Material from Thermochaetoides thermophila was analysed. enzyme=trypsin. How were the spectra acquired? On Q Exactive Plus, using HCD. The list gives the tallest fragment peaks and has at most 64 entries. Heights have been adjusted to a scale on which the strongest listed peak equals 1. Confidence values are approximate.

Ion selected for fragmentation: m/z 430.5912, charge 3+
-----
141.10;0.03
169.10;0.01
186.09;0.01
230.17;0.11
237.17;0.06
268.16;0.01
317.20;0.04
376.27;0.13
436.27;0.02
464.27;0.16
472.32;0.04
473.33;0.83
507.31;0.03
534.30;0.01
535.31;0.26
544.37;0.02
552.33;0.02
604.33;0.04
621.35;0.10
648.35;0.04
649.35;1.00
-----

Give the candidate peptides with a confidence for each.
(tmt)-SFANPAPK(tmt), 99%

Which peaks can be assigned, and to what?
649.35  b4
473.33  y2
535.31  b3
464.27  b2
376.27  y1
230.17  cleaved tag
621.35  a4
237.17  y2++
317.20  b1
141.10  int(PA-CO)
507.31  a3
544.37  y3
436.27  a2
169.10  int(PA)
186.09  int(AN)

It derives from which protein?
Cytochrome c oxidase polypeptide V (CTHT_0001220, G0RZ05, Chaetomium thermophilum), residues 116 to 123.

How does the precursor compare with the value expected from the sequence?
The calculated m/z is 430.5921, so the error is -2.1 ppm.

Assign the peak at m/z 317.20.
m/z 317.20 is labelled b1, which refers to the first residue (S), charge 1+.

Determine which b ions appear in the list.
b1, b2, b3 and b4.